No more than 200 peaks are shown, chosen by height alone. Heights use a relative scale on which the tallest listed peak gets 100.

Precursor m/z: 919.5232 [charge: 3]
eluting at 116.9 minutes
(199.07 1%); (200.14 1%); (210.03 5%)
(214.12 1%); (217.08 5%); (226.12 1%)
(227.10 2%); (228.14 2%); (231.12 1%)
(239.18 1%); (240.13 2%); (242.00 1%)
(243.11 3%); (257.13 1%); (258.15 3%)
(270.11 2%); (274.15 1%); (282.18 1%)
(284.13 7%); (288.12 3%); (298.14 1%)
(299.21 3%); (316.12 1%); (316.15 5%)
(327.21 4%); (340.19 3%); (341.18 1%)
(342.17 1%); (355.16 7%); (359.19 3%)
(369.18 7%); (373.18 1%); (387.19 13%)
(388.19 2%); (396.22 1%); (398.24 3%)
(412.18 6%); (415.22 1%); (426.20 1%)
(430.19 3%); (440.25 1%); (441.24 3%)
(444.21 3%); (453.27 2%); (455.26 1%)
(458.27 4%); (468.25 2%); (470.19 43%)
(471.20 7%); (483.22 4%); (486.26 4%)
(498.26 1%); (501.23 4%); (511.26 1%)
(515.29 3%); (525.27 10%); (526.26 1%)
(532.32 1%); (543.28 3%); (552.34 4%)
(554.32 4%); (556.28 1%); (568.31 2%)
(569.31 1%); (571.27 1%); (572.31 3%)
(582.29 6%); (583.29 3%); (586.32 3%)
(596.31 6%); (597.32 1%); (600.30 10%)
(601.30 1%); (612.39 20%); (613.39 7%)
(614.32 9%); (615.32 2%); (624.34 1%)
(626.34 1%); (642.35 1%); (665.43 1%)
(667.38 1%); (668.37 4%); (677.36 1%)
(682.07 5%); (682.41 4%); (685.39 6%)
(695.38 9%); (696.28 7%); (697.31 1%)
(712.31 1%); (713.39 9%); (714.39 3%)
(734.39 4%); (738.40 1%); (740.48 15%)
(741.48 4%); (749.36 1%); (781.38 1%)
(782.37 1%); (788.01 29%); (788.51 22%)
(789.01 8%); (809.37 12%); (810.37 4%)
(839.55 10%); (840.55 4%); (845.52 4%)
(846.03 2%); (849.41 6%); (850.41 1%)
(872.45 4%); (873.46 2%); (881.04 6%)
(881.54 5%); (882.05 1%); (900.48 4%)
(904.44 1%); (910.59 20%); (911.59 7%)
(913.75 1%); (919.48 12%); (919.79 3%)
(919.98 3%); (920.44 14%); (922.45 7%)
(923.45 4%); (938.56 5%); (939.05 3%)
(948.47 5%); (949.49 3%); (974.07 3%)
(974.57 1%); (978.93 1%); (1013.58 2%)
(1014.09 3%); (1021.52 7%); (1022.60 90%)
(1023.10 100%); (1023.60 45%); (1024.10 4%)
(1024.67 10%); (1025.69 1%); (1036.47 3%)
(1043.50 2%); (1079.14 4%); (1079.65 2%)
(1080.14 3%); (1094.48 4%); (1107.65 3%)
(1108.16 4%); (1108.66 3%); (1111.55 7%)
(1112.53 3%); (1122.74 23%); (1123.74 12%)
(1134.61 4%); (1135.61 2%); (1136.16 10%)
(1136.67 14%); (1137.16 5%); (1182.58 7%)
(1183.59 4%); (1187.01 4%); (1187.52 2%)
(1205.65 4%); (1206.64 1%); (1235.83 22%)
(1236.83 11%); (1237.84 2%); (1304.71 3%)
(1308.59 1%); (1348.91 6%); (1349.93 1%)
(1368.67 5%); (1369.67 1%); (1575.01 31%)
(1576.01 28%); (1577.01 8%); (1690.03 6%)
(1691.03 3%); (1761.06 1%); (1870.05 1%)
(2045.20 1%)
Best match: VASEVGGIPADADPEIIVIAVKPQVIR
Estimated confidence: 99%
Molecular formula: C124H210N32O38; Mass error: -0.2 ppm; Bonds covered: 18 of 26; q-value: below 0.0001; Neutral mass: 2755.548 Da
Fragment annotation: 612.39 (y5+) | 740.48 (y6+) | 839.55 (y7+) | 910.59 (y8+) | 1122.74 (y10+) | 1235.83 (y11+) | 1348.91 (y12+) | 1575.01 (y14+) | 788.01 (y14++) | 1690.03 (y15+) | 845.52 (y15++) | 1761.06 (y16+) | 881.04 (y16++) | 938.56 (y17++) | 974.07 (y18++) | 1022.60 (y19++) | 1079.14 (y20++) | 1107.65 (y21++) | 1136.16 (y22++) | 258.15 (b3+) | 387.19 (b4+) | 486.26 (b5+) | 543.28 (b6+) | 600.30 (b7+) | 713.39 (b8+) | 1182.58 (b13+) | 1013.58 (y19-H2O++) | 1014.09 (y19-NH3++) | 240.13 (b3-H2O+) | 369.18 (b4-H2O+) | 468.25 (b5-H2O+) | 525.27 (b6-H2O+) | 582.29 (b7-H2O+) | 695.38 (b8-H2O+) | 359.19 (a4+) | 458.27 (a5+) | 515.29 (a6+) | 572.31 (a7+) | 685.39 (a8+) | 199.07 (internal SE-H2O) | 200.14 (internal QV-CO) | 214.12 (internal VGG) | 217.08 (internal SE) | 226.12 (internal PQ) | 227.10 (internal PE) | 228.14 (internal QV) | 270.11 (internal ASE-H2O) | 282.18 (internal IPA) | 284.13 (internal PAD) | 288.12 (internal ASE) | 298.14 (internal SEV-H2O) | 299.21 (internal AVK) | 316.15 (internal SEV) | 327.21 (internal VGGI) | 340.19 (internal PEI) | 355.16 (internal PADA) | 453.27 (internal PEII) | 470.19 (internal PADAD) | 552.34 (internal PEIIV) | 665.43 (internal PEIIVI) | 388.19 (b4+ 13C) | 471.20 (internal PADAD 13C) | 601.30 (b7+ 13C) | 613.39 (y5+ 13C) | 714.39 (b8+ 13C) | 741.48 (y6+ 13C) | 788.51 (y14++ 13C) | 789.01 (y14++ 13C2) | 840.55 (y7+ 13C) | 846.03 (y15++ 13C) | 881.54 (y16++ 13C) | 882.05 (y16++ 13C2) | 911.59 (y8+ 13C) | 939.05 (y17++ 13C) | 974.57 (y18++ 13C) | 1023.10 (y19++ 13C) | 1023.60 (y19++ 13C2) | 1024.10 (y19++ 13C3) | 1079.65 (y20++ 13C) | 1080.14 (y20++ 13C2) | 1108.16 (y21++ 13C) | 1108.66 (y21++ 13C2) | 1123.74 (y10+ 13C) | 1136.67 (y22++ 13C) | 1183.59 (b13+ 13C) | 1236.83 (y11+ 13C) | 1237.84 (y11+ 13C2) | 1576.01 (y14+ 13C) | 1577.01 (y14+ 13C2) | 1691.03 (y15+ 13C)

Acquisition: Peptides were produced with trypsin as the protease. Acquired on Q Exactive.